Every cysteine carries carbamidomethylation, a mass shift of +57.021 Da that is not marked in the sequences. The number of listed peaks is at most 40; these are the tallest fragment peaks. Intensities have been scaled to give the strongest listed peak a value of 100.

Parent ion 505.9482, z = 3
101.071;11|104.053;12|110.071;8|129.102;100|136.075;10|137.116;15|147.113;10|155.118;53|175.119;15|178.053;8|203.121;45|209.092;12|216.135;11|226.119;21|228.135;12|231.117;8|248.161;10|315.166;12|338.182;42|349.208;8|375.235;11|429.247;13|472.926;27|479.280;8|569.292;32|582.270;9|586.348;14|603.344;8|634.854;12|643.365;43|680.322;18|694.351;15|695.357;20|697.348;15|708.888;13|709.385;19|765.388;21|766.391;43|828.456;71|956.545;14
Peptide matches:
* VMNSKKPQLDVTR: secure, 99%
Modifications: none | Chemical formula: C64H114N20O20S | Calculated mass: 1514.8239 Da | Share of listed intensity explained: 40% | Cleavages seen: 8 of 12 | Protein match: Ribosome biogenesis regulatory protein homolog (RRS1, Q15050) | Protein's organism: Homo sapiens | Precursor neutral mass: 1514.823 Da | Order not shown by the fragments: S4-K5, P7-Q8, L9-D10, V11-T12
Peak labels: y1+ 175.119, y3+ 375.235, y5+ 603.344, y7+ 828.456, y8+ 956.545, y10++ 586.348, y11++ 643.365, y11+++ 429.247, y12++ 708.888, y12+++ 472.926, b2+ 231.117, y11-NH3++ 634.854, a2+ 203.121, Q immonium 101.071, M immonium 104.053, y12++ isotope 709.385

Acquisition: Sample source (organism): Homo sapiens. A method paper presenting a Bayesian model for differential expression in labelling-based quantitative proteomics, which analyses peptide-level ratios. These runs belong to a benchmark in which the UPS1 standard protein mixture was spiked in at different amounts, so the differential expression states are known. Conditions of this sample: material: UPS1 protein standard spike-in; dose: 600 fmol UPS1; method: Q Exactive shotgun LC-MS/MS. Enzyme used for proteolysis: trypsin. Frag. method: HCD.